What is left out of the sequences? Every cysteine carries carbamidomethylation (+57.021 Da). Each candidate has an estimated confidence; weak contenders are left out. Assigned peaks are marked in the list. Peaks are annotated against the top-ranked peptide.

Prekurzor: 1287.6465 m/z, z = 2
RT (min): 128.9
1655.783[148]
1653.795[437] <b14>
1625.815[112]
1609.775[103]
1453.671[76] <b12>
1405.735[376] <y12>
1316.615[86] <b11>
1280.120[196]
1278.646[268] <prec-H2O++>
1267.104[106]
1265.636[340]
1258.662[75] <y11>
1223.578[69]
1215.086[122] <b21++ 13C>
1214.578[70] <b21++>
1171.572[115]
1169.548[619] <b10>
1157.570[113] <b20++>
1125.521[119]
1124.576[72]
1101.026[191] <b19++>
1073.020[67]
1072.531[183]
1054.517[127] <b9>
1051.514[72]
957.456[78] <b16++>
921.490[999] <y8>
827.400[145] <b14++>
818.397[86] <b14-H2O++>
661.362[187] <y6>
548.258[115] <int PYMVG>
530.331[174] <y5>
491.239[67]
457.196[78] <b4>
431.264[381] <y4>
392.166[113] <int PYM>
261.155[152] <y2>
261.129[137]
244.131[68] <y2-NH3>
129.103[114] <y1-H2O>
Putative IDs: {"TPEELQAERN(+0.98)FHTVPYMVGINK": "highly likely"}
Modified residues: deamidation on N10
Chemical formula: C114H176N30O36S
Monoisotopic mass: 2573.2584 Da
Mass error: +7.8 ppm
Matched intensity: 73%
Backbone bonds with an ion: 12 of 21
Species: Homo sapiens
Observed mass: 2573.278 Da
Stretches of unproven order: T1-E4, L5-R9, T13-V14, P15-Y16

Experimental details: The biological source of the sample is Homo sapiens. Conditions of this sample: method: Q Exactive, LC-MS/MS. Digestion was done with trypsin. Fragmentation type: HCD.